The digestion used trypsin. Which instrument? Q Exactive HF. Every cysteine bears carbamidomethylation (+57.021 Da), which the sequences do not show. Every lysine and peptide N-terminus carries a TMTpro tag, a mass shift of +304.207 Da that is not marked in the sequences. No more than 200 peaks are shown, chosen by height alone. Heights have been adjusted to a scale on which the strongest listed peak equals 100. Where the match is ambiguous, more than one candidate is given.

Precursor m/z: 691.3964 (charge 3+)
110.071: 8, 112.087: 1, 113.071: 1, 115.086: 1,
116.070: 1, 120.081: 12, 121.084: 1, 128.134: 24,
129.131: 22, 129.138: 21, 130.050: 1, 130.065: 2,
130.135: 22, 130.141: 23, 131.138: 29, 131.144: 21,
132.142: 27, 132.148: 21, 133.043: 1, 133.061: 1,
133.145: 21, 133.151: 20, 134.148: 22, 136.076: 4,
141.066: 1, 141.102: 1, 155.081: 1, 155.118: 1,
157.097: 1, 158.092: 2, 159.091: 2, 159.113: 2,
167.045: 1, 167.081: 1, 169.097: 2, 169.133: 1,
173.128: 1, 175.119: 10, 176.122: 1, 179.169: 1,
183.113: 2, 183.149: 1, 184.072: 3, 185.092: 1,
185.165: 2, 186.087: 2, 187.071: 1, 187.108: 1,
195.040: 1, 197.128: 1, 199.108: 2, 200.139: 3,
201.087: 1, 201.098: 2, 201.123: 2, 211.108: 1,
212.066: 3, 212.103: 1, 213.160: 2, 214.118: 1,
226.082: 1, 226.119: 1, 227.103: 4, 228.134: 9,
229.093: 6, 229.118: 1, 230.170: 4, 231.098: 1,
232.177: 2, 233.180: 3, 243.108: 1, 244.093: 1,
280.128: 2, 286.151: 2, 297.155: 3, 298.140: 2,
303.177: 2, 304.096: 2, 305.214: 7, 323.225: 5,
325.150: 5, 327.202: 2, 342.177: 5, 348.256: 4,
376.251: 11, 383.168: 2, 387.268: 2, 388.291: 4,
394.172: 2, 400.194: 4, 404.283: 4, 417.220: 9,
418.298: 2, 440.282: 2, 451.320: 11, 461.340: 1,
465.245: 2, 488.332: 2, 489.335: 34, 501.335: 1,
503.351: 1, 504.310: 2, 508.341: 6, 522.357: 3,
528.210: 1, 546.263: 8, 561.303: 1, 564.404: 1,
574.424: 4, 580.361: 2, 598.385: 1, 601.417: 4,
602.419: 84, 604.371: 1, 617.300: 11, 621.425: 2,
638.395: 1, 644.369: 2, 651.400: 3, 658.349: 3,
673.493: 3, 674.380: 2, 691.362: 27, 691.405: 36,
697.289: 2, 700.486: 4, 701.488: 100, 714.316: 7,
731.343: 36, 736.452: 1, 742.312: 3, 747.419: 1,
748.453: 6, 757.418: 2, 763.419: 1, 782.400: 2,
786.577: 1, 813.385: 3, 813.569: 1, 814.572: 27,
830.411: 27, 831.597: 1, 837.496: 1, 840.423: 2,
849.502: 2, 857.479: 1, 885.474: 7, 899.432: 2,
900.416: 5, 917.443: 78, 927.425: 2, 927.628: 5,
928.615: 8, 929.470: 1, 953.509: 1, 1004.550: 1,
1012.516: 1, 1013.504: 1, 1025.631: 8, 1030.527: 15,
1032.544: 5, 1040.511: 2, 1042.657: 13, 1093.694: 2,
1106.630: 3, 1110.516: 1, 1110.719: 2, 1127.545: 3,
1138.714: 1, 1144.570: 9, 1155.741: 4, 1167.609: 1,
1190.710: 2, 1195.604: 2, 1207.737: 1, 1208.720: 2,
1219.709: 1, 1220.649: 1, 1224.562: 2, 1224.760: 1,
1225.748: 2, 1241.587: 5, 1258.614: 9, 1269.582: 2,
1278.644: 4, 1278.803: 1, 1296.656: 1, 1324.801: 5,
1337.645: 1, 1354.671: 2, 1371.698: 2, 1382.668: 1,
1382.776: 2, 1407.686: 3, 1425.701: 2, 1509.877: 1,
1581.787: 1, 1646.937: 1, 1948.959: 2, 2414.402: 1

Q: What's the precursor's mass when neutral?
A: Subtract 1.00728 from the m/z and multiply the result by 3: 2071.167 Da.

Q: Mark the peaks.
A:
y1 175.119
y2 303.177
y3 417.220
y4 546.263
y5 617.300
y6 731.343
y7 830.411
y8 917.443
y9 1030.527
y10 1144.570
y11 1258.614
y12 1371.698
b1 376.251
b2 489.335
b3 602.419
b4 701.488
b5 814.572
b6 928.615
b7 1042.657
b8 1155.741
y1-NH3 158.092
y2-NH3 286.151
y3-NH3 400.194
y6-NH3 714.316
y7-NH3 813.385
y8-H2O 899.432
y8-NH3 900.416
y9-H2O 1012.516
y9-NH3 1013.504
y10-NH3 1127.545
y11-NH3 1241.587
y12-NH3 1354.671
b7-NH3 1025.631
b8-NH3 1138.714
b9-H2O 1224.760
b9-NH3 1225.748
a1 348.256
a2 461.340
a3 574.424
a4 673.493
a5 786.577
int SV-CO 159.113
int SV-H2O 169.097
int LS-CO 173.128
int LS-H2O 183.113
int IV-CO 185.165
int NA 186.087
int SV 187.108
int LN-CO 200.139
int AE 201.087
int NN-CO 201.098
int LS 201.123
int IV 213.160
int VN 214.118
int EN-H2O 226.082
int LN 228.134
int NN 229.093
int NQ 243.108
int EN 244.093
int VLN 327.202
int LNN 342.177
R-NH3 immonium 112.087
whole tag 305.214
tag reporter 128.134
tag reporter 129.131
tag reporter 129.138
tag reporter 130.135
tag reporter 130.141
tag reporter 131.138
tag reporter 131.144
tag reporter 132.142
tag reporter 132.148
tag reporter 133.145
tag reporter 133.151
tag reporter 134.148
y1 13C 176.122

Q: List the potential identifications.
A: ALIVLNNLSVNAENQR
Confidence: 0.99
Another precursor seems to contribute: HTDVQFYTEVGEITTDLGK, charge 4, m/z 691.12; its peaks: y1 451.320, y2 508.341, y3 621.425, b3 658.349, y4 736.452, b4 757.418, y5 837.496, b5 885.474, b6 1032.544, b7 1195.604, b8 1296.656, b9 1425.701, b11 1581.787